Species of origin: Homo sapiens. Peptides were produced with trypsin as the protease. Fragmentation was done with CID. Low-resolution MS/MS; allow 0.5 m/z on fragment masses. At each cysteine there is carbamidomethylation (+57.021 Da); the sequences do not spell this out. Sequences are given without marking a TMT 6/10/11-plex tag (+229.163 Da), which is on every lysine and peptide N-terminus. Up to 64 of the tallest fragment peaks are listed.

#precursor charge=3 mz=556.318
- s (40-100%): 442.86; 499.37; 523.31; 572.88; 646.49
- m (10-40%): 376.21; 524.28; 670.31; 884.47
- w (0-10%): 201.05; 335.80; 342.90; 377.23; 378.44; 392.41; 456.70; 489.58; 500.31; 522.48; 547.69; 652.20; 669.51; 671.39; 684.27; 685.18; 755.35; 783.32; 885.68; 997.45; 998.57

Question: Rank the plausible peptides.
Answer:
1) DPEIAELFFK 0.99

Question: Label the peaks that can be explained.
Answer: 376.21 y1 | 523.31 y2 | 670.31 y3 | 335.80 y3 2+ | 392.41 y4 2+ | 684.27 b4 | 755.35 b5 | 378.44 b5 2+ | 884.47 b6 | 442.86 b6 2+ | 997.45 b7 | 499.37 b7 2+ | 572.88 b8 2+ | 646.49 b9 2+ | 377.23 y1 isotope | 524.28 y2 isotope | 671.39 y3 isotope | 998.57 b7 isotope

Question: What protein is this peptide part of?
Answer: Serine/threonine-protein kinase TAO1 (TAOK1, Q7L7X3), residues 12 to 21.

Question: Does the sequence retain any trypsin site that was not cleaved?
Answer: No, none.

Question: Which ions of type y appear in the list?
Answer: y1, y2, y3 and y4.